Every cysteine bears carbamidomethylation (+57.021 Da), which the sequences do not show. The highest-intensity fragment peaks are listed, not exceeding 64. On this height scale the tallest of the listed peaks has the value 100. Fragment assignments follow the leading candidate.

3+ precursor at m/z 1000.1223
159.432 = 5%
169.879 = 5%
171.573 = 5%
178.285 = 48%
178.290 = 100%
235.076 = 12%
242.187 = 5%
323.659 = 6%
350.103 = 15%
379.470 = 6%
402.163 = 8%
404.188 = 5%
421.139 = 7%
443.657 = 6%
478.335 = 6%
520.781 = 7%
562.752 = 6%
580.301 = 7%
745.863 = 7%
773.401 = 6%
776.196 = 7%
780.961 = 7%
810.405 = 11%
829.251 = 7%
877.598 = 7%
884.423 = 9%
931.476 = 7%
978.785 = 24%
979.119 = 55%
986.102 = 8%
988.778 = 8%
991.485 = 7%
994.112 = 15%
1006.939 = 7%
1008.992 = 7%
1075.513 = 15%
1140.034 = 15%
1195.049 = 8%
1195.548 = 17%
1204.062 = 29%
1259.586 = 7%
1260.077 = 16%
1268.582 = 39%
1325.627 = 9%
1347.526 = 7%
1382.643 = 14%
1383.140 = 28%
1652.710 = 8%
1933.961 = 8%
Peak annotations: y13²⁺ 810.405, y17²⁺ 1075.513, y18²⁺ +E 1140.034, y19²⁺ +Q 1204.062, y20²⁺ +E 1268.582, y22²⁺ +DL 1382.643, b2 +SM[Oxidation] 235.076, b3 +D 350.103, y19-H2O²⁺ 1195.049, y19-NH3²⁺ 1195.548, y20-H2O²⁺ 1259.586, y20-NH3²⁺ 1260.077, parent-CH4SO³⁺ 978.785, parent-H2O³⁺ 994.112, parent-CH4SO³⁺ isotope 979.119, y22²⁺ isotope 1383.140
Potential peptides: {"SM[Oxidation]DLEQECEQLREELNE[Methyl]TNSETKR": "very weak, 10%", "SM[Oxidation]DLEQECEQLRE[Methyl]ELNETNSETKR": "very weak, 10%", "SM[Oxidation]DLEQECEQLREE[Methyl]LNETNSETKR": "very weak, 10%", "SM[Oxidation]DLEQECEQLREELNETNSE[Methyl]TKR": "very weak, 10%", "something unlisted": "weak, 60%"}
The site of the modification is ambiguous.
Measured neutral mass: 2997.345 Da

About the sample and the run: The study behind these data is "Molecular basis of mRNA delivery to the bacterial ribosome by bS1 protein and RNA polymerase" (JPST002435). Material from Escherichia coli was analysed. The sample: fraction: peptide SEC fraction 8. Digestion of the proteins employed trypsin. Fragmentation was carried out by HCD, with Orbitrap Fusion Lumos as the instrument.